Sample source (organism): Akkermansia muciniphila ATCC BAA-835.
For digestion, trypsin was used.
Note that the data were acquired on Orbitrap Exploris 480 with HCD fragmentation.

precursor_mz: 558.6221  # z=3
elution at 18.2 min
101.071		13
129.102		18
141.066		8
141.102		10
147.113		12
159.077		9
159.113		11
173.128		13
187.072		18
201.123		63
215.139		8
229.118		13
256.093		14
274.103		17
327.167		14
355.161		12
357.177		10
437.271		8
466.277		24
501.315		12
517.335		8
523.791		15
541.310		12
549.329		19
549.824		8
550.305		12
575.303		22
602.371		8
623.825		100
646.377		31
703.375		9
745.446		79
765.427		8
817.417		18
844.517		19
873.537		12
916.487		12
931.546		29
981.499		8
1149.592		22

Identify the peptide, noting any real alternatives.
DIQAPPASEYTPTRK (0.99)

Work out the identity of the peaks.
  101.07 immonium Q
  129.10 y1-H2O
  147.11 y1
  201.12 a2
  229.12 b2
  357.18 b3
  501.32 y4
  575.30 y10 2+
  623.83 y11 2+
  765.43 y6
  981.50 y8
  1149.59 y10

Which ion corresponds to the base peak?
The ion y11 2+ gives the peak at m/z 623.825; it corresponds to the last 11 residues (PPASEYTPTRK), charge 2+.

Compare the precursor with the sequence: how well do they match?
The m/z should be 558.6213 in theory, so the error is +1.4 ppm.

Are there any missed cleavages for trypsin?
Yes, 1: after R14.